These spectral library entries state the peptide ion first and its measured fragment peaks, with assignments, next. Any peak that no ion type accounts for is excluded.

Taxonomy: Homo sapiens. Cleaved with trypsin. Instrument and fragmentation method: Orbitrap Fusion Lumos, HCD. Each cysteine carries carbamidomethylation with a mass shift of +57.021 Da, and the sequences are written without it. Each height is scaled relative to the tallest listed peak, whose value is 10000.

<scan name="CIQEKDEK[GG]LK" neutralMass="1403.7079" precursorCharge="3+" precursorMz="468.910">
<mz>129.10 130.09 133.04 147.11 246.13 274.12 502.34 557.30 557.80 566.30 566.80 622.85 631.38 746.41</mz>
<intensity>4070 667 1359 1672 10000 1117 680 3774 7715 1255 1531 1320 1553 2659</intensity>
<annotation>"y1-H2O" "y1-NH3" "a1" "y1" "a2" "b2" "y3" "y8-H2O++" "y8-NH3++" "y8++" "y8++ isotope" "y9++" "y4" "y5"</annotation>
</scan>
Confidence: 0.99